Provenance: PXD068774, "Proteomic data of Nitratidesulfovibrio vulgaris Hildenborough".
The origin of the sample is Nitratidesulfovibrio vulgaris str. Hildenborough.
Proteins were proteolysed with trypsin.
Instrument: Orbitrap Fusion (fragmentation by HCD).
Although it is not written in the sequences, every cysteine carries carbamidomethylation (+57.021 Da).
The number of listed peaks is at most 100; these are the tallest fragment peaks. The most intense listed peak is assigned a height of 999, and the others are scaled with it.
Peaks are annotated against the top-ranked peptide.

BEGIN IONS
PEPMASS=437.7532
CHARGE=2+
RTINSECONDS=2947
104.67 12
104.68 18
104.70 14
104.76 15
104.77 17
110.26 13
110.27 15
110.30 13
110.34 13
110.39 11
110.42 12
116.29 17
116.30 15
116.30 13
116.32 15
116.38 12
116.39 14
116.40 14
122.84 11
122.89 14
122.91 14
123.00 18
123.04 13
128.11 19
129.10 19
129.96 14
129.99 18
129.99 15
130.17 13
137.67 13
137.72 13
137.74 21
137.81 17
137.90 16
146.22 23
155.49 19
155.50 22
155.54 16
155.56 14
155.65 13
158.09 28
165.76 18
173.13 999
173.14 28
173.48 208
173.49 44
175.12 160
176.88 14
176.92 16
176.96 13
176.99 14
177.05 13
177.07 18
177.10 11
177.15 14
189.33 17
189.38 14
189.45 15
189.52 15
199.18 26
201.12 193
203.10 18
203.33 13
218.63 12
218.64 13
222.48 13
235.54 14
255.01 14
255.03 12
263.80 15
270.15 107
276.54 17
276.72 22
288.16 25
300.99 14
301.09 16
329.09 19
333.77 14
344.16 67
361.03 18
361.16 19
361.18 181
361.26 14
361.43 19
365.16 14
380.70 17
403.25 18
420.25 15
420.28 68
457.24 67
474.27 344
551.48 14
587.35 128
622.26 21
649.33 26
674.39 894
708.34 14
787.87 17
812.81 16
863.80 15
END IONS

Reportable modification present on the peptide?
No reportable modification.

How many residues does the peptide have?
Residue count: 8.

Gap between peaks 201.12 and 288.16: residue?
Delta = 87.04; match: serine (S) (residue mass 87.03).

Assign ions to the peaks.
175.12	y1+ +R
361.18	y3+ +GE
474.27	y4+ +L
587.35	y5+ +L
674.39	y6+ +S
201.12	b2+ +SL
288.16	b3+ +S
158.09	y1-NH3+
344.16	y3-NH3+
457.24	y4-NH3+
270.15	b3-H2O+
173.13	a2+

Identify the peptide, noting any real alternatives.
SLSLLGER, 99%

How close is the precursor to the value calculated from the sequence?
The calculated value is m/z 437.7533, and the resulting error is -0.2 ppm.